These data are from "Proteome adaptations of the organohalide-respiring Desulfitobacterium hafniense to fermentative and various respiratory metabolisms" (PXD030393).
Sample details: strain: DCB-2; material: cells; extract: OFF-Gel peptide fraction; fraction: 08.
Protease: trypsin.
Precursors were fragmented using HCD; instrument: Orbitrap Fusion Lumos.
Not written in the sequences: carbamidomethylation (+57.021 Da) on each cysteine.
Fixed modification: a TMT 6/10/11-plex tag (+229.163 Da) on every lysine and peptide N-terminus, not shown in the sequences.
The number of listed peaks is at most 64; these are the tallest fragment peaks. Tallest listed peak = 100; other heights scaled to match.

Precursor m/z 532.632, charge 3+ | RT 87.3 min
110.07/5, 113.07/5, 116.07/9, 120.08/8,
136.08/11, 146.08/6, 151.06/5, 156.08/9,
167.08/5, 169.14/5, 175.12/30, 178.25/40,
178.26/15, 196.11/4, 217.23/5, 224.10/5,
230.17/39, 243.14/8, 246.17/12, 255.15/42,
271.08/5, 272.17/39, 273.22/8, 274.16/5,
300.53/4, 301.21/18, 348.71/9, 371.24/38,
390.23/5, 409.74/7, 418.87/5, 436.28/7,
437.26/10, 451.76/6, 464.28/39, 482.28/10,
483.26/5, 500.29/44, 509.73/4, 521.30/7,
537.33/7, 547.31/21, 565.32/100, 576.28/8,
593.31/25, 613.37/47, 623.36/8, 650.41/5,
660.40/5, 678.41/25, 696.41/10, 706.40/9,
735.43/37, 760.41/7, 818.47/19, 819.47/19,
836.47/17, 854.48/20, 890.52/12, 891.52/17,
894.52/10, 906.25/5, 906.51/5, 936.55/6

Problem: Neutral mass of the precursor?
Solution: 1594.874 Da, i.e. (m/z − 1.00728) × 3.

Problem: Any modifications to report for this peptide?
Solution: Yes, the peptide bears oxidation on M7.

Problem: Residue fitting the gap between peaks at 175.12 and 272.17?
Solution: A difference of 97.05 is observed; it matches proline (P), residue mass 97.05.

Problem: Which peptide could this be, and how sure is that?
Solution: AYTIGTM[Oxidation]IEVPR, 99%

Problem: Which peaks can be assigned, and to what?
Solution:
- Imm-Y, 136.08
- y(1), 175.12
- tag ion, 230.17
- int IE, 243.14
- y(2)-17, 255.15
- y(2), 272.17
- a(1), 273.22
- b(1), 301.21
- y(3), 371.24
- a(2), 436.28
- b(2), 464.28
- y(4)-18, 482.28
- y(4)-17, 483.26
- y(4), 500.29
- a(3), 537.33
- b(3)-18, 547.31
- b(3), 565.32
- y(5), 613.37
- a(4), 650.41
- b(4)-18, 660.40
- b(4), 678.41
- y(6)-64, 696.41
- b(5), 735.43
- y(6), 760.41
- b(6)-18, 818.47
- b(6)-18 iso1, 819.47
- b(6), 836.47
- y(8)-64, 854.48

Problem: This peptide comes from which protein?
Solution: Pyruvate, phosphate dikinase (Dhaf_4251, B8FUI7), residues 742 to 753.

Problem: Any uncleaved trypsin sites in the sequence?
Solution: None.